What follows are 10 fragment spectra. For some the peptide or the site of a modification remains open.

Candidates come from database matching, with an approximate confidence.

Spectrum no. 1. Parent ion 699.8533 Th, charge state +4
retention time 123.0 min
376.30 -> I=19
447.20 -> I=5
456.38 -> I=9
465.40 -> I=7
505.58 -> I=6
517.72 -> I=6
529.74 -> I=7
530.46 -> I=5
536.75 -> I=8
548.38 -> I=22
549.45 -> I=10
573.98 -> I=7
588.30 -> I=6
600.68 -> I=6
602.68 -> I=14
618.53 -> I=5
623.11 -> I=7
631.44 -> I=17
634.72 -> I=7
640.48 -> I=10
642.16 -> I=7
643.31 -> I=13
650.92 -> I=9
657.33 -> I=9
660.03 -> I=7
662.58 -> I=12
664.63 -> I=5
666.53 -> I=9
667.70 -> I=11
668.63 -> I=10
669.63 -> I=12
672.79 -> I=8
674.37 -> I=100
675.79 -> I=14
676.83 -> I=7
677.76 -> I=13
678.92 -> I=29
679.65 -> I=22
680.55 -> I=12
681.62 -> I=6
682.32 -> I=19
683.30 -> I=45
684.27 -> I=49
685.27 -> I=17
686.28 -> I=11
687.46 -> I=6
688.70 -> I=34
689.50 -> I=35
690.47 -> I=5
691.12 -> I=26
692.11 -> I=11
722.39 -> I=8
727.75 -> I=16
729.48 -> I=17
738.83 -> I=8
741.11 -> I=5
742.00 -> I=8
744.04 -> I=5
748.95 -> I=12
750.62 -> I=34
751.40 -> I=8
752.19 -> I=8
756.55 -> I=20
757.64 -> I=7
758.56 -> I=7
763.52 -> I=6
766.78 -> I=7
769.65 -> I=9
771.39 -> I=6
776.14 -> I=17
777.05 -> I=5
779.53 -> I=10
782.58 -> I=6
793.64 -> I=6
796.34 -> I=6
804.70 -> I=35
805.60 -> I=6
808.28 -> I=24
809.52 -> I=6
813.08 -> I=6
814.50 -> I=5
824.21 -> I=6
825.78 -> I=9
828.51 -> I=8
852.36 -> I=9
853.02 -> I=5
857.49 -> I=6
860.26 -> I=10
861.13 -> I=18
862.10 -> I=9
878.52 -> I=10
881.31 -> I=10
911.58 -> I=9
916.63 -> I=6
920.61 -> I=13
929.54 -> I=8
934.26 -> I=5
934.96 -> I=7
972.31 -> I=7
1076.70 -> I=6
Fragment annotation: 376.30 [y1 +K[+229.1629]], 548.38 [y3 +GD], 750.62 [y5 +AM], 878.52 [y6 +Q], 776.14 [y12++], 804.70 [y13++ +G], 861.13 [y14++ +I], 729.48 [b5], 828.51 [b6 +V], 929.54 [b7 +T], 1076.70 [b8 +F], 748.95 [b12++], 911.58 [b7-H2O], 549.45 [y3 iso1]
Match: [+229.1629]-LAAEDVTFIGPDTHAIQAMGDK[+229.1629] plus a calcium ion in place of two protons (+37.947 Da), site not determined (prob. 0.90)

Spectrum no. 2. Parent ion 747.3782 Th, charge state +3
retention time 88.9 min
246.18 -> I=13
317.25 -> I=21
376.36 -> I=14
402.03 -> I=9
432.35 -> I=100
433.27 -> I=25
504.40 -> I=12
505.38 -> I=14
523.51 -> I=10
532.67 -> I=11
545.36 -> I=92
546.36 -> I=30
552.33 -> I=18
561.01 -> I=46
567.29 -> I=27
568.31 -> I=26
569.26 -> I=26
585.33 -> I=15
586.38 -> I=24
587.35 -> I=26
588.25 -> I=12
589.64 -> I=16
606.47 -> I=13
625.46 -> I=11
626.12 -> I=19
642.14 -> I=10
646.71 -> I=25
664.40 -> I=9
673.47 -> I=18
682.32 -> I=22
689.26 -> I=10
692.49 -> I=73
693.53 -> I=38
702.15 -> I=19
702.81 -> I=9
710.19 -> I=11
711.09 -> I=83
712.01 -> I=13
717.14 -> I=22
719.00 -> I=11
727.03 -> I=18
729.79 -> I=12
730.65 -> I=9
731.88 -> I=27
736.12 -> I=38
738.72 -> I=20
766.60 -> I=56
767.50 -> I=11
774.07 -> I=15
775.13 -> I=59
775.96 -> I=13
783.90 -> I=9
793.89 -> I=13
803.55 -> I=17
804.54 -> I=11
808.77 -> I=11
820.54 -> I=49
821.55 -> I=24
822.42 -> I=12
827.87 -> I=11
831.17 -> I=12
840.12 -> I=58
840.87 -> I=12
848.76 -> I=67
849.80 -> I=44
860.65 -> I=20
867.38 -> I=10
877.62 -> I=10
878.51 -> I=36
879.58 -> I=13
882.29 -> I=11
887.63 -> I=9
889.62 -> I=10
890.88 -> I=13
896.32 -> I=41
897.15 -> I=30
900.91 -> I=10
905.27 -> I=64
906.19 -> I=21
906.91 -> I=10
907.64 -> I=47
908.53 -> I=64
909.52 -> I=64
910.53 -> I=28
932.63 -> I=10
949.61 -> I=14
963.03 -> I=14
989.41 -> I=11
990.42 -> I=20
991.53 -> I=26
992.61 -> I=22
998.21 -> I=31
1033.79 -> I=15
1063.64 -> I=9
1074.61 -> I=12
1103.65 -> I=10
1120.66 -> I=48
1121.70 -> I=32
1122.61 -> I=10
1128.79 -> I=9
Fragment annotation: 376.36 [y1 +K[+229.1629]], 775.13 [y13++], 905.27 [y15++ +PY], 432.35 [b2 +[+229.1629]-MA], 692.49 [b4 +PY], 878.51 [b6 +Q[+0.9840]G], 877.62 [y6-H2O], 433.27 [b2 iso1], 693.53 [b4 iso1], 879.58 [b6 iso1]
Match: [+229.1629]-MAPYQ[+0.9840]GPDAAP[+15.9949]GALDYK[+229.1629] (prob. 0.45); or [+229.1629]-MAPYQ[+0.9840]GP[+15.9949]DAAPGALDYK[+229.1629] (prob. 0.40); or anything else (prob. 0.15)

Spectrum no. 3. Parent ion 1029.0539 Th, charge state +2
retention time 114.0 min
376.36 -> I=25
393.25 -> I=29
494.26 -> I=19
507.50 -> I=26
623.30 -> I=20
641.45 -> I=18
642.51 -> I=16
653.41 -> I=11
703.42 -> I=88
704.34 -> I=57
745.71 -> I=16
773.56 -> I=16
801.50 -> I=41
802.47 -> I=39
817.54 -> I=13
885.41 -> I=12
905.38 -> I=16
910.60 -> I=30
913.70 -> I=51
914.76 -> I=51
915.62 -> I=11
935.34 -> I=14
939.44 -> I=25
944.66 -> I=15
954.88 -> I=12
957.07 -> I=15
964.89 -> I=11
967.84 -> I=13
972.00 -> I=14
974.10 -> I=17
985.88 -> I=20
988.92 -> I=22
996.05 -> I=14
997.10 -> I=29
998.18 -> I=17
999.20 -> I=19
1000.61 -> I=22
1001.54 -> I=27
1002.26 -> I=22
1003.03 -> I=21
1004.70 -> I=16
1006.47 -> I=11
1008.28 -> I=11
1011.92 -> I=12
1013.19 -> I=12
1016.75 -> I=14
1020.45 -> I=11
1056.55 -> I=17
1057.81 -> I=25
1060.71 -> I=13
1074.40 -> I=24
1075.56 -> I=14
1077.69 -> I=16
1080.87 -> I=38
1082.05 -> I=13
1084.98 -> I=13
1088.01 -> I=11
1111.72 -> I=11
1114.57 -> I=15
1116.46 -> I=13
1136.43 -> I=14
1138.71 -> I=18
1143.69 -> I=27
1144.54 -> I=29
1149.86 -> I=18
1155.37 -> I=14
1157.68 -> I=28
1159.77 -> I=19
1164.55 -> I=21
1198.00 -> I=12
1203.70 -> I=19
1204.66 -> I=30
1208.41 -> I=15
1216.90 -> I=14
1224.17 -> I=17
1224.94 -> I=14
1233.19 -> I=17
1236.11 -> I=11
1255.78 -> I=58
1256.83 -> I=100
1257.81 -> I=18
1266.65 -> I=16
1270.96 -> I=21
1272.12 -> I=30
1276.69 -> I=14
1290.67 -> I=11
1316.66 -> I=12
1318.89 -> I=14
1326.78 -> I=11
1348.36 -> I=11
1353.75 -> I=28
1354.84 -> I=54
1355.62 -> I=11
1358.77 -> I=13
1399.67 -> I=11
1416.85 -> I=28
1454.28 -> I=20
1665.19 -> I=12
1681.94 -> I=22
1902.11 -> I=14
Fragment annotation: 376.36 [y1 +K[+229.1629]], 507.50 [y2 +M], 703.42 [y4 +PV], 913.70 [y6 +PI], 1000.61 [y7 +S], 1057.81 [y8 +G], 1255.78 [y10 +PT], 393.25 [b1 +[+229.1629]-Y], 494.26 [b2 +T], 641.45 [b3 +F], 801.50 [b4 +C[+57.0215]], 1056.55 [b7 +PTG], 1143.69 [b8 +S], 1353.75 [b10 +PI], 623.30 [b3-H2O]
Match: [+229.1629]-YTFC[+57.0215]PTGSPIPVMK[+229.1629] isolated at M+1 (prob. 0.99)
Backbone bonds with an ion: 10 of 13
Order taken from the database: P5-T6, P9-I10, P11-V12

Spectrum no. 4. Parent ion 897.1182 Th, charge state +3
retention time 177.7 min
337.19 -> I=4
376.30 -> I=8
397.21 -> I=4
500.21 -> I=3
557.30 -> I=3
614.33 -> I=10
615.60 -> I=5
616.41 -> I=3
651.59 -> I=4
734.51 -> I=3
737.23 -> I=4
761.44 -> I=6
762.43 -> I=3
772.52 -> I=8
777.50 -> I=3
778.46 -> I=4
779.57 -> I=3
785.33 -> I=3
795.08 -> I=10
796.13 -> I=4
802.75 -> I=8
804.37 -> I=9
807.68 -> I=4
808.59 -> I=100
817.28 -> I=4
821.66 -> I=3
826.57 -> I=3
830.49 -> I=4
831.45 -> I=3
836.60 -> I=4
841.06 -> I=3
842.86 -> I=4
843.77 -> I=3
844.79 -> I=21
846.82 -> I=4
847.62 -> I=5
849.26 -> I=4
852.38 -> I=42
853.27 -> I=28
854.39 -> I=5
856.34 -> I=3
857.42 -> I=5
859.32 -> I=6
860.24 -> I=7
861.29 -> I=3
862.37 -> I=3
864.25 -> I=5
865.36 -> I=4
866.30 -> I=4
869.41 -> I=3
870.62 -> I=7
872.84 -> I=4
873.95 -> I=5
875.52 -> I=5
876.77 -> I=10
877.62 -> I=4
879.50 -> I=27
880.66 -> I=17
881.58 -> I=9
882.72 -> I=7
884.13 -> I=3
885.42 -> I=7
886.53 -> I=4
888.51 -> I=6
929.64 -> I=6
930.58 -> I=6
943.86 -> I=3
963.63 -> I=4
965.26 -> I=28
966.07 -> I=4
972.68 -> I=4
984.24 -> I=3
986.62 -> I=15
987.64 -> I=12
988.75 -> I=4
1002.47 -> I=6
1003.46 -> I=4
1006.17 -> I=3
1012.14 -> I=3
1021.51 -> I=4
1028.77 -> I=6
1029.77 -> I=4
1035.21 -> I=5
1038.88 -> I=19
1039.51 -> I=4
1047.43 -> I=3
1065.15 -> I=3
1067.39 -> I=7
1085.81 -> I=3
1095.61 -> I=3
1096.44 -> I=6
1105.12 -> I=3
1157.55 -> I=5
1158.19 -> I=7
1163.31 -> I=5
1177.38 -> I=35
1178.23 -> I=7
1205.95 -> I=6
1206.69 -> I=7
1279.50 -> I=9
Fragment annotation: 337.19 [y3 +GFN], 500.21 [y4 +Y], 557.30 [y5 +G], 614.33 [y6 +G], 761.44 [y7 +F], 1002.47 [y9 +QI], 804.37 [b6], 875.52 [b7 +A], 795.08 [b14++], 844.79 [b15++ +V], 965.26 [b17++ +QI], 1038.88 [b18++ +F], 1177.38 [b21++ +GGY], 1279.50 [b23++ +GF], 762.43 [y7 iso1], 1003.46 [y9 iso1]
Match: [+229.1629]-AFAGDIANQLATDAVQIFGGYGFN (prob. 0.90)
Backbone bonds with an ion: 10 of 23
Order taken from the database: A1-I6, N8-A14, Q16-I17, G22-F23

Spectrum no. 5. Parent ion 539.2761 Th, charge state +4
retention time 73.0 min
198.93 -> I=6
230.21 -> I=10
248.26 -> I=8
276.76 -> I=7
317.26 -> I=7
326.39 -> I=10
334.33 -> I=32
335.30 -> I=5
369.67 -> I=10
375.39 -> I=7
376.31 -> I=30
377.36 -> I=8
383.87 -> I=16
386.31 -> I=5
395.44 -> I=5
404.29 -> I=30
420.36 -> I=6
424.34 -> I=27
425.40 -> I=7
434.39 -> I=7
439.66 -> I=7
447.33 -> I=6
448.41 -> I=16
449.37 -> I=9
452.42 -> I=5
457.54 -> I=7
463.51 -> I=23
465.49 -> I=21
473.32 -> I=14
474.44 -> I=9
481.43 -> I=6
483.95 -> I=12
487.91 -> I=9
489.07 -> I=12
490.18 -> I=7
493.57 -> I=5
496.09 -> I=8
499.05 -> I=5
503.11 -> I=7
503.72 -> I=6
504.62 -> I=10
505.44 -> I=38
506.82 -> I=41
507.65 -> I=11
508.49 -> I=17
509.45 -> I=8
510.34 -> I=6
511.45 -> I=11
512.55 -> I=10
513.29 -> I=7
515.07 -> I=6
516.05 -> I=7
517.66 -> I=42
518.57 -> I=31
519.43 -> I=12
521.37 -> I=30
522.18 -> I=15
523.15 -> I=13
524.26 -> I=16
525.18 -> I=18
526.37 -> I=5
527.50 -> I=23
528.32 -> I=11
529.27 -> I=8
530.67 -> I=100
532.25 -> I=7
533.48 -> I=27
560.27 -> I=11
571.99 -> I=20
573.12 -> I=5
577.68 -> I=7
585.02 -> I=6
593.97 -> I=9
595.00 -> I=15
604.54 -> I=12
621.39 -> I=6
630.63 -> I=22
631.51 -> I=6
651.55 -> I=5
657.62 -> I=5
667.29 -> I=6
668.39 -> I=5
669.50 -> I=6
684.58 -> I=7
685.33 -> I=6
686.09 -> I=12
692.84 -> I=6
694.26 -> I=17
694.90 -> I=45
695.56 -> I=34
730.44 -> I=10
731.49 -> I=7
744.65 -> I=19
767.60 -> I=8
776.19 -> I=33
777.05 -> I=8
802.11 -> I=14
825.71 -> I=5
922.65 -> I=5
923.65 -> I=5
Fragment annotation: none
Match: unknown

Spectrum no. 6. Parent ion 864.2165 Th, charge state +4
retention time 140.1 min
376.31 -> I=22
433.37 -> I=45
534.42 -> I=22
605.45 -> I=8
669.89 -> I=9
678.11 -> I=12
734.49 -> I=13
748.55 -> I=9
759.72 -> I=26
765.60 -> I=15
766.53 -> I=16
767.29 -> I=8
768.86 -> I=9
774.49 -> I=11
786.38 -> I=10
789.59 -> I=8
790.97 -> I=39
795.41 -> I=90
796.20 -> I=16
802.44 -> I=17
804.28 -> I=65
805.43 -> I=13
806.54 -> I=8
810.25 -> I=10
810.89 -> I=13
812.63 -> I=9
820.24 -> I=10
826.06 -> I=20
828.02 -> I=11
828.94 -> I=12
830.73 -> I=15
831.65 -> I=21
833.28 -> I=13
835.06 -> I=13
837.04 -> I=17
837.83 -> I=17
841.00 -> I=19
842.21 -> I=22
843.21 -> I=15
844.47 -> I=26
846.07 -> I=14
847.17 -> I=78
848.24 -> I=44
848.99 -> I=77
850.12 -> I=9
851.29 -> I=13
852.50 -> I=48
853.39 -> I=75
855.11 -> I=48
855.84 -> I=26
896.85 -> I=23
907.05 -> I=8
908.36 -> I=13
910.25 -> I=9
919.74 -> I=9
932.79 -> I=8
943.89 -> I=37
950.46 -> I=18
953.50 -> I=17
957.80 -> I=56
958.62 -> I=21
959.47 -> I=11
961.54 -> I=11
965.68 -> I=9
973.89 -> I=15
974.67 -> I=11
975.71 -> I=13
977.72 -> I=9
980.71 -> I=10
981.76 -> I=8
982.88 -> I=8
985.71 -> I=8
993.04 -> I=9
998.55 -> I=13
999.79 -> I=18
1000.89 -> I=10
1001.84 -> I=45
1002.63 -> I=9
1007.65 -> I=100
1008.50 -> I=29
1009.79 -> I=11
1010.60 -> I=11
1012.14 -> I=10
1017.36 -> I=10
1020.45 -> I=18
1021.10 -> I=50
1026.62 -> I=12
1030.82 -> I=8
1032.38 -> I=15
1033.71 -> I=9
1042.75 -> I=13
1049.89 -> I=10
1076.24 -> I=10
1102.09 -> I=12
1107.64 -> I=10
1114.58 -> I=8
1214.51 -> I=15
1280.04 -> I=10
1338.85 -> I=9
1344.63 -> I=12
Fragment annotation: 376.31 [y1 +K[+229.1629]], 433.37 [y2 +G], 534.42 [y3 +T], 605.45 [y4 +A], 765.60 [y5 +C[+57.0215]], 932.79 [y15++], 759.72 [b9++], 795.41 [b10++ +A], 908.36 [b12++ +PE], 957.80 [b13++ +V], 1214.51 [b18++], 1280.04 [b19++ +M], 678.11 [b8++ or y10++], 1049.89 [b15++ or y17++]
Match: [+229.1629]-K[+229.1629]LGPC[+57.0215]LQVYAPEVSPESIMEC[+57.0215]ATGK[+229.1629] isolated at M+2 (prob. 0.70); or [+229.1629]-K[+229.1629]LGPC[+57.0215]LQ[+0.9840]VYAPEVSPESIMEC[+57.0215]ATGK[+229.1629] isolated at M+1 (prob. 0.25)

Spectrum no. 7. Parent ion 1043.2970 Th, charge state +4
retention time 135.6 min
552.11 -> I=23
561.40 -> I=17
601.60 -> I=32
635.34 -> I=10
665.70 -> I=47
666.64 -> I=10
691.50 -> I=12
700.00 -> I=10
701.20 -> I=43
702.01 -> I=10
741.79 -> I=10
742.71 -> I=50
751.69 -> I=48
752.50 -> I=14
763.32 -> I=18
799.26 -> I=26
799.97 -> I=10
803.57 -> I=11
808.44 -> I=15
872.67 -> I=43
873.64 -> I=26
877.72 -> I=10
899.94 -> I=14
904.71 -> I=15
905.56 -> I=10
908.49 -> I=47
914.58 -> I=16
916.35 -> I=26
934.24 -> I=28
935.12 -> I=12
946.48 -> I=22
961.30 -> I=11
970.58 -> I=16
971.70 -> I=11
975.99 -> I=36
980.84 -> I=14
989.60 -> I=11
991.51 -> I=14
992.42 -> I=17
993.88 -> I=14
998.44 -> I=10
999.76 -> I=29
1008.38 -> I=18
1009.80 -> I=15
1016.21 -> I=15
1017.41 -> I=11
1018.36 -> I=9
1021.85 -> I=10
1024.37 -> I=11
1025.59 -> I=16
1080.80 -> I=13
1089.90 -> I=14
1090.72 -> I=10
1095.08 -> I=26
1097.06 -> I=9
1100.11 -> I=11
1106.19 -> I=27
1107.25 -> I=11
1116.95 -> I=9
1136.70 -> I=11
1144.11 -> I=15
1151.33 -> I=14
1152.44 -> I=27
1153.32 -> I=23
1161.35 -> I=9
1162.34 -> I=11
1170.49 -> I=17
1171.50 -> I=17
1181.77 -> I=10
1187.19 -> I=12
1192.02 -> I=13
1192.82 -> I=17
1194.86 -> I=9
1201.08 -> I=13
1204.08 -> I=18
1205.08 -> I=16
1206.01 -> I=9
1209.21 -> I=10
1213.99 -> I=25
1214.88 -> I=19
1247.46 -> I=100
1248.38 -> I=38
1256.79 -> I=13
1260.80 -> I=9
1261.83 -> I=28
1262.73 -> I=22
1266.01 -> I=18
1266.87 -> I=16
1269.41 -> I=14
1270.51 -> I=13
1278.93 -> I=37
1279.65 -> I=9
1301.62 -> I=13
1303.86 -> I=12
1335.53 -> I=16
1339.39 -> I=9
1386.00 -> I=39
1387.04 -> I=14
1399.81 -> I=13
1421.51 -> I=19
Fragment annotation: 561.40 [y3 +NAK[+229.1629]], 803.57 [y5 +LE], 904.71 [y6 +T], 1261.83 [y9 +GNW], 934.24 [y15++], 991.51 [y16++ +D], 665.70 [b7++], 701.20 [b8++ +A], 1095.08 [b15++], 1209.21 [b17++ +DL], 1301.62 [b19++ +NA], 905.56 [y6 iso1], 1262.73 [y9 iso1]
Match: [+229.1629]-K[+229.1629]EEQ[+0.9840]EVQATLESEEVDLNAGLHGNWTLENAK[+229.1629] (prob. 0.45); or [+229.1629]-K[+229.1629]EEQEVQ[+0.9840]ATLESEEVDLNAGLHGNWTLENAK[+229.1629] (prob. 0.25); or [+229.1629]-K[+229.1629]EEQEVQATLESEEVDLNAGLHGNWTLENAK[+229.1629] isolated at M+1 (prob. 0.05); or anything else (prob. 0.25)

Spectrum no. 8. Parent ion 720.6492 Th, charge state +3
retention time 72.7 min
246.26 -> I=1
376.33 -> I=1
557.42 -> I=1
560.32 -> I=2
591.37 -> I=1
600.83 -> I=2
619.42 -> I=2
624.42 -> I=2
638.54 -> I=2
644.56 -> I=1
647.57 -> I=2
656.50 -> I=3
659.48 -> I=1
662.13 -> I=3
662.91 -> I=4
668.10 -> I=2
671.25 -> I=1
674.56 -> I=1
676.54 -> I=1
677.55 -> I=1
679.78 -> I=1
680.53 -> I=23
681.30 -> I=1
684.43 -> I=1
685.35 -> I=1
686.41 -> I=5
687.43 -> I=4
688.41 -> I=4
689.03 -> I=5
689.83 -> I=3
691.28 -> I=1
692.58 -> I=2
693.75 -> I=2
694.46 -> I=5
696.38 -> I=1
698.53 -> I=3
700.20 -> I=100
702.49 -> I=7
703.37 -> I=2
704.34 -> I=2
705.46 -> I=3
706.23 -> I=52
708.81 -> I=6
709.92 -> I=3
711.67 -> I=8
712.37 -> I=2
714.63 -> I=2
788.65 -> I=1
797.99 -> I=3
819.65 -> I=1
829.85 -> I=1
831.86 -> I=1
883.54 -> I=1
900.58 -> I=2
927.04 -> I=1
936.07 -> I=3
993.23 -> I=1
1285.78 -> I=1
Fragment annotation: none
Match: unknown

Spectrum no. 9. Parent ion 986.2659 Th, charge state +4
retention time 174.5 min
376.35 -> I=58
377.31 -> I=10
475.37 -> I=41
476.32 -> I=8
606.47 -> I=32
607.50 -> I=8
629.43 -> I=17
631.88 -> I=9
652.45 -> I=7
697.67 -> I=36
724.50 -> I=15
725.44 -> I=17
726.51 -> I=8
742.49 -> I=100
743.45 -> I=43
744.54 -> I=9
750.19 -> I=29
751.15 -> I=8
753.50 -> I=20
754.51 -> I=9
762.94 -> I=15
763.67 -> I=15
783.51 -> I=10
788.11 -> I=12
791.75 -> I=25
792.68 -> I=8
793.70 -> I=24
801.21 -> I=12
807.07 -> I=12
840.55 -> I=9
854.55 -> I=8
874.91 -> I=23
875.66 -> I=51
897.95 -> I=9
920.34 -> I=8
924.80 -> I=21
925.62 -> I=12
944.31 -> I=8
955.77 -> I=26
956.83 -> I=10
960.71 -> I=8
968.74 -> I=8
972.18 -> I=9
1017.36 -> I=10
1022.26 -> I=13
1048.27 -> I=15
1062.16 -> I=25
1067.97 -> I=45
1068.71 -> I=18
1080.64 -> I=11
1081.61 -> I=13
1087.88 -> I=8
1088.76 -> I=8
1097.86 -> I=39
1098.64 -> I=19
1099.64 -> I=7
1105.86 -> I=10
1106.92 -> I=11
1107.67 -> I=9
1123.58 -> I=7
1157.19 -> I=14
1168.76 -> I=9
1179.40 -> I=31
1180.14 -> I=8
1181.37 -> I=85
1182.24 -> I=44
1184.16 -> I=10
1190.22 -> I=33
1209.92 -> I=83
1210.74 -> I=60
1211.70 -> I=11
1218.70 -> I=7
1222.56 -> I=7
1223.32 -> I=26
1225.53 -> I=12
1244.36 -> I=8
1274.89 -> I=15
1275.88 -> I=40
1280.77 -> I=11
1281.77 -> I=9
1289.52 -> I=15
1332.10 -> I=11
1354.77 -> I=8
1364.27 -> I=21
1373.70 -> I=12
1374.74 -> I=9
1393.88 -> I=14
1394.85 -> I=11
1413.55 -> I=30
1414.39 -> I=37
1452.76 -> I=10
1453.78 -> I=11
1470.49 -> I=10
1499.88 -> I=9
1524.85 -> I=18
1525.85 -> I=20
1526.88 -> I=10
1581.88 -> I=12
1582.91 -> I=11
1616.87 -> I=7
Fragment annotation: 376.35 [y1 +K[+229.1629]], 475.37 [y2 +V], 606.47 [y3 +M], 753.50 [y4 +F], 854.55 [y5 +T], 750.19 [y11++], 793.70 [y12++ +S], 924.80 [y14++ +VY], 1017.36 [y17++ +GGA], 1181.37 [y20++ +PC[+57.0215]A], 1209.92 [y21++ +G], 1332.10 [y23++ +IM], 629.43 [b7], 742.49 [b8 +I], 1080.64 [b11 +PQI], 1280.77 [b13 +SL], 1393.88 [b14 +I], 697.67 [b14++], 1524.85 [b15 +M], 1581.88 [b16 +G], 920.34 [b18++ +PC[+57.0215]], 955.77 [b19++ +A], 1048.27 [b22++ +GGA], 1097.86 [b23++ +V], 1179.40 [b24++ +Y], 1222.56 [b25++ +S], 1123.58 [y19-H2O++], 724.50 [b8-H2O], 725.44 [b8-NH3], 1088.76 [b23-H2O++], 377.31 [y1 iso1], 476.32 [y2 iso1], 607.50 [y3 iso1], 726.51 [b8-NH3 iso1], 743.45 [b8 iso1], 754.51 [y4 iso1], 1281.77 [b13 iso1], 1394.85 [b14 iso1], 1525.85 [b15 iso1], 1582.91 [b16 iso1]
Match: NVTASGVIPQISLIMGPC[+57.0215]AGGAVYSPALTDFTFMVK[+229.1629] (prob. 0.90)
Backbone bonds with an ion: 18 of 35
Order taken from the database: N1-V7, P9-I11, S12-L13, P17-C18, G20-A22, P26-F31

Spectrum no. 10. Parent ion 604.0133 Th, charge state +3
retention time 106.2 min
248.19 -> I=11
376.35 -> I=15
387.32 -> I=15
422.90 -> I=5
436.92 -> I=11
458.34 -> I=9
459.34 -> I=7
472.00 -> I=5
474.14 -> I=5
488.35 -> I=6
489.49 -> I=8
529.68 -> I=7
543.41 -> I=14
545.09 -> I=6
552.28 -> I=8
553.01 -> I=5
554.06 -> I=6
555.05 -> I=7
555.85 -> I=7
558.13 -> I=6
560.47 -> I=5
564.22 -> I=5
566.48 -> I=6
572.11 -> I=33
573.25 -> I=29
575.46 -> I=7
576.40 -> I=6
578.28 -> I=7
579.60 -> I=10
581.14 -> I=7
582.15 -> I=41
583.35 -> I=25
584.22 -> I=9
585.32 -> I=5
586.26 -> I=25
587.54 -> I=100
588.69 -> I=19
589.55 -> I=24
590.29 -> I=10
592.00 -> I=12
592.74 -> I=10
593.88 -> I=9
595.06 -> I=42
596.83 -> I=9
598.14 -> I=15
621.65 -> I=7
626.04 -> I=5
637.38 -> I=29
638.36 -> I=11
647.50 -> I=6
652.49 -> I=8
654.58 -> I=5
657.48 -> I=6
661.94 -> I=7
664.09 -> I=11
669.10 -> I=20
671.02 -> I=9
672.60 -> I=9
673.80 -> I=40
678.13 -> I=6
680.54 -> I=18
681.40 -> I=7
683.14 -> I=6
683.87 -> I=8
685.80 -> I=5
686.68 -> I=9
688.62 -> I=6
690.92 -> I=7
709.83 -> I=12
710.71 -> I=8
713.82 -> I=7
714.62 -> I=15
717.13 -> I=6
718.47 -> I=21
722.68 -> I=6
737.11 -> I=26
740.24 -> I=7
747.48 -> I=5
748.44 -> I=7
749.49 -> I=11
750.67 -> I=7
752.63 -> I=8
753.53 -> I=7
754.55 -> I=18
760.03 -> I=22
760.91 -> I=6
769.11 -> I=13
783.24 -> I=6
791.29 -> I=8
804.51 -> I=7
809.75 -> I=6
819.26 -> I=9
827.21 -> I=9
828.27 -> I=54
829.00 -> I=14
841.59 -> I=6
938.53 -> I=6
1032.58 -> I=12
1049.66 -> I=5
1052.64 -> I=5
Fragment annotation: 637.38 [y5], 938.53 [y7 +WD], 387.32 [b3++ +[+229.1629]-GK[+229.1629]E], 436.92 [b4++ +V], 587.54 [b6++ +WD], 669.10 [b7++ +Y], 718.47 [b8++ +V], 769.11 [b9++ +T], 760.03 [b9-H2O++], 598.14 [p-H2O+++], 638.36 [y5 iso1]
Match: [+229.1629]-GK[+229.1629]EVWDYVTVR (prob. 0.99)
Backbone bonds with an ion: 6 of 10
Order taken from the database: G1-E3, W5-D6, V10-R11

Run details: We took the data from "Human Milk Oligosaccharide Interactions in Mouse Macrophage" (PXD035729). Biological source: Mus musculus. Peptides were generated by digestion with trypsin. Ions fragmented via CID. MS2 resolution: low (0.5 m/z tolerance).